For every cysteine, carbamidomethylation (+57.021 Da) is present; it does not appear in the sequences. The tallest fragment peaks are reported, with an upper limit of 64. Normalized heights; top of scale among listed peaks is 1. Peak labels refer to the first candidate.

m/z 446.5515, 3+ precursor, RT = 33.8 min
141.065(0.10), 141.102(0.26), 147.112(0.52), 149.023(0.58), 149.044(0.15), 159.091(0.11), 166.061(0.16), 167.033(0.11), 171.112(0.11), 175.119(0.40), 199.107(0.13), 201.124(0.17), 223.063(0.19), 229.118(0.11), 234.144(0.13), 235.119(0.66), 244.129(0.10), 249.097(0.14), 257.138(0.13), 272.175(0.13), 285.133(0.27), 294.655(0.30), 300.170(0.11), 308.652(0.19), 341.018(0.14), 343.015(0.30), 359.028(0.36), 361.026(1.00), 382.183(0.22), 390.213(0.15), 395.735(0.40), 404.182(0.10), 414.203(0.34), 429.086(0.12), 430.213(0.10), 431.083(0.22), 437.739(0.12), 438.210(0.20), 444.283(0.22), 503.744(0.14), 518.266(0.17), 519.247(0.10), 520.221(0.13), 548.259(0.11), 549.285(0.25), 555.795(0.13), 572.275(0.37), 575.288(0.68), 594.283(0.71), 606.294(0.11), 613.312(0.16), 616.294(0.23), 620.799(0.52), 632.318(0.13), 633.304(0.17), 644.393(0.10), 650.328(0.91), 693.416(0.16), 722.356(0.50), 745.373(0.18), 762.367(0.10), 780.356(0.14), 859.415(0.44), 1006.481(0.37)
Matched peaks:
mz,ion
175.119,y(1)
390.213,y(3)
518.266,y(4)
575.288,y(5)
722.356,y(6)
859.415,y(7)
430.213,y(7)^2
1006.481,y(8)
503.744,y(8)^2
572.275,y(9)^2
620.799,y(10)^2
414.203,y(10)^3
616.294,b(5)
308.652,b(5)^2
382.183,b(6)^2
519.247,int PHFH
Candidate sequences:
1) PPHFHFGQTNR (99%)
Mods: none | Monoisotopic mass: 1336.6425 Da | Observed mass: 1336.633 Da | Peptide ends: one end was not made by the enzyme | Order not shown by the fragments: T9-N10

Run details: This one is from Cricetulus griseus. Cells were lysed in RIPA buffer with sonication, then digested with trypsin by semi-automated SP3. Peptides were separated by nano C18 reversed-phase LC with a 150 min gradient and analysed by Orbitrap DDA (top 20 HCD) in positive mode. Recorded for this sample: strain: CHO-K1 (monoclonal antibody producing); material: cells; medium: SFM-II; treatment: temperature shift to 31 °C. Digestion enzyme: trypsin. Instrument and fragmentation method: Orbitrap Eclipse, HCD.